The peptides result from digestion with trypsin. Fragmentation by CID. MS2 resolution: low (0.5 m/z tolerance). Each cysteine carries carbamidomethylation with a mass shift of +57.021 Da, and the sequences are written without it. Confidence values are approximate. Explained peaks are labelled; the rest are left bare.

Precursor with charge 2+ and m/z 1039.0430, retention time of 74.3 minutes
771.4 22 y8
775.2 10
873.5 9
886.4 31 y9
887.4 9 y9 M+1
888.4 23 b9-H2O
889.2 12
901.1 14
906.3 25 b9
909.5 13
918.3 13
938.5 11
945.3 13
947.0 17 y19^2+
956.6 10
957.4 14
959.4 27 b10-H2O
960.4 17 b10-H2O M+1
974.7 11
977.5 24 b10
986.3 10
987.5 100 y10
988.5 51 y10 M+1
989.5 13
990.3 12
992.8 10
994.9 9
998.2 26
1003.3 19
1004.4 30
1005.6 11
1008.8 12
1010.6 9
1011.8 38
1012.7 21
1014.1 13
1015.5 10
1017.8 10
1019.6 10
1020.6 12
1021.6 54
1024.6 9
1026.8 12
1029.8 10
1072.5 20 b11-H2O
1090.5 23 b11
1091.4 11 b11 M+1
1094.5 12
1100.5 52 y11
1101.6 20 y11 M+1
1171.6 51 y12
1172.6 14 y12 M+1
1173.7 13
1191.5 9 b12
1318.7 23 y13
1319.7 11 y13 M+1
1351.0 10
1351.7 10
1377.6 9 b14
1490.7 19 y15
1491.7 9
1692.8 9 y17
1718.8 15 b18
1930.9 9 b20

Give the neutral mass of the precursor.
2076.071 Da, calculated as (m/z − 1.00728) × 2.

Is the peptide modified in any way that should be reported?
The answer is no.

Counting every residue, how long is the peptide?
21 residues in total.

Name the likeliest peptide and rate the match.
ALSLSDGDFAITDANGAVVLK
Confidence in the match: 0.99

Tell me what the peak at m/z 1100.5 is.
Peak m/z 1100.5 -> y11: the last 11 residues (ITDANGAVVLK), charge 1+.

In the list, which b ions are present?
b9, b10, b11, b12, b14, b18 and b20.

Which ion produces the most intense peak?
The peak at m/z 987.5 is y10: the last 10 residues (TDANGAVVLK), charge 1+.

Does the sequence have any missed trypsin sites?
It has none.